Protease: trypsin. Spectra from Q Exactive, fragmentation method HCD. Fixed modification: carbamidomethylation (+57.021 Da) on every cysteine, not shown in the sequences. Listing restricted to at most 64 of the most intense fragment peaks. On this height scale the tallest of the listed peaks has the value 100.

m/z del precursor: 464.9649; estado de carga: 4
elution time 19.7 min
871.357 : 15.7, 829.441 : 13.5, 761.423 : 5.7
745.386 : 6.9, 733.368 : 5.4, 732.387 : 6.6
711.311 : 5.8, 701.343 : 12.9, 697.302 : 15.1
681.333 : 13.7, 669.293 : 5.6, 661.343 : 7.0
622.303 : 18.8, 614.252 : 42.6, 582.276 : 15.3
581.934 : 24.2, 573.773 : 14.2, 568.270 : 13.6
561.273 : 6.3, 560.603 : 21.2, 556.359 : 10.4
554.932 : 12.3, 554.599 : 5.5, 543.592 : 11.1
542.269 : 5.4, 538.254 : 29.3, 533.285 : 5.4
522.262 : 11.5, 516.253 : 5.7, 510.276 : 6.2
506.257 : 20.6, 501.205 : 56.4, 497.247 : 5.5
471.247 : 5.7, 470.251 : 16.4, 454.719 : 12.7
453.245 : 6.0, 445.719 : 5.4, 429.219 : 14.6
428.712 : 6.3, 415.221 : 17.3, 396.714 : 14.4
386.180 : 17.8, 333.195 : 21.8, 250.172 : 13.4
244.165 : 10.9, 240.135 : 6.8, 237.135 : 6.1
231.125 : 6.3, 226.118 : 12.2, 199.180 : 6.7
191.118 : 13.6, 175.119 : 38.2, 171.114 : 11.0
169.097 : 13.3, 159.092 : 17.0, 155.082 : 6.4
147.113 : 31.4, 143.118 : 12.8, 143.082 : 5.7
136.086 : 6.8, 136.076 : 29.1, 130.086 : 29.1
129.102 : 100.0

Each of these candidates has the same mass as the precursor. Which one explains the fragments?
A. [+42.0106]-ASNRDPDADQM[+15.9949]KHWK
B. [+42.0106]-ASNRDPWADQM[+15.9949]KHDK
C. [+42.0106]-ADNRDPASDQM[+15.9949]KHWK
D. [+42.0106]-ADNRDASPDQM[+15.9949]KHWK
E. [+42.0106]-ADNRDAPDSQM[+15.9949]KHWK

The peptide is [+42.0106]-ADNRDPASDQM[+15.9949]KHWK (C).

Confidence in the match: 99%
Annotated peaks: 129.10: y1-18, 130.09: y1-17, 147.11: y1, 159.09: imm. W, 333.20: y2, 386.18: int. DNR, 428.71: y6-17^2+, 470.25: y3, 501.21: int. DNRD, 506.26: y8-64^2+, 538.25: y8^2+, 543.59: y13^3+, 573.77: y9^2+, 581.93: y14^3+, 614.25: b5, 622.30: y10^2+, 711.31: b6, 745.39: y5